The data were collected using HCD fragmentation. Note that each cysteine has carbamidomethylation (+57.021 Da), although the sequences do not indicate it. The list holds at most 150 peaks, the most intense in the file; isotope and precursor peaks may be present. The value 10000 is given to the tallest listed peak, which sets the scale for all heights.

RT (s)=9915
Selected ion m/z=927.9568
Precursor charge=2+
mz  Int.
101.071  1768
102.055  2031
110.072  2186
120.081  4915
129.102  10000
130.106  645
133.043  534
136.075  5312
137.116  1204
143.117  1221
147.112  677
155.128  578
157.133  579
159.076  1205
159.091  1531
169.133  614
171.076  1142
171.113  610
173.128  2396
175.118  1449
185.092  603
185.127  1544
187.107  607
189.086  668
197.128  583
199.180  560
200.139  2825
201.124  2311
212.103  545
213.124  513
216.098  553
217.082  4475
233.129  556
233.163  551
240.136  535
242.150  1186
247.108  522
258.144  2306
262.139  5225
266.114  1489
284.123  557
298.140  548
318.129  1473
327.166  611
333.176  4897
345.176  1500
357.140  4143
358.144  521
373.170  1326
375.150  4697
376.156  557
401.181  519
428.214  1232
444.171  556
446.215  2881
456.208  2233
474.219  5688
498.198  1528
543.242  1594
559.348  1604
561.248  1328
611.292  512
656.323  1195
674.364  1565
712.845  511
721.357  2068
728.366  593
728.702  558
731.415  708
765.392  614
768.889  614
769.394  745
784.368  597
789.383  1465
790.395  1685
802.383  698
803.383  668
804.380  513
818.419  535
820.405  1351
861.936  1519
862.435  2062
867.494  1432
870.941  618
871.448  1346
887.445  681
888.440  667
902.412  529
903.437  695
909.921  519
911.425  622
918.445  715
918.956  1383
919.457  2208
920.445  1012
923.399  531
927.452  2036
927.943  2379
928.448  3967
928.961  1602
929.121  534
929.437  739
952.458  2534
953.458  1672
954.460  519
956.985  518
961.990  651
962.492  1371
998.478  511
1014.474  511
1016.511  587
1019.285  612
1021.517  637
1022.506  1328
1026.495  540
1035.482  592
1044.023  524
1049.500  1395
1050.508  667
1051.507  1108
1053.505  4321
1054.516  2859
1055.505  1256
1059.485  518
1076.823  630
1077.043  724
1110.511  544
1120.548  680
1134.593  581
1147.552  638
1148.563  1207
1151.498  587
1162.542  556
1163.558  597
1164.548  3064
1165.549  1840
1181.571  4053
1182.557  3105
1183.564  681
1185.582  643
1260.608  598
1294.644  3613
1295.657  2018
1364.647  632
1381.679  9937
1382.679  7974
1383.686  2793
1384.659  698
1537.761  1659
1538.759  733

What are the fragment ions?
  1381.68 y12
  1382.68 y12 isotope
  474.22 b5
  136.08 Y immonium
  262.14 y2
  333.18 y3
  375.15 b4
  217.08 b2
  1053.51 y9
  357.14 b4-H2O
  1181.57 y10
  928.45 parent^2+ isotope
  1294.64 y11
  1164.55 y10-NH3
  1054.52 y9 isotope
  200.14 int(AK)
  1383.69 y12 2nd isotope
  952.46 y8
  173.13 int(SL-CO)
  927.94 parent^2+
  201.12 int(SL)
  258.14 int(TGV)
  456.21 b5-H2O
  919.46 parent-H2O^2+ isotope
  1295.66 y11 isotope
  1165.55 y10-NH3 isotope
  101.07 Q immonium
  953.46 y8 isotope
  1537.76 y14
  559.35 y5
  543.24 b6-H2O
  674.36 y6
  185.13 int(LA)
  345.18 int(TGVS)
  318.13 b3
  789.38 y7
  918.96 parent-H2O^2+
  561.25 b6
  373.17 int(DTGV)
  159.08 int(TG)
  656.32 b7-H2O
  242.15 int(LQ)
  769.39 y14^2+
  1538.76 y14 isotope
  802.38 b8
  903.44 b9
  189.09 a2
  803.38 b8 isotope
  1364.65 y12-NH3
  187.11 int(VS)
  784.37 b8-H2O
  1163.56 y10-H2O
  1035.48 y9-H2O
  157.13 int(LA-CO)
  376.16 b4 isotope
  240.14 int(TGV-H2O)
  358.14 b4-H2O isotope
  954.46 y8 2nd isotope
  804.38 b8 2nd isotope

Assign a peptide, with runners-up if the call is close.
1. TDTGVSLQTYDDLLAKD, 0.99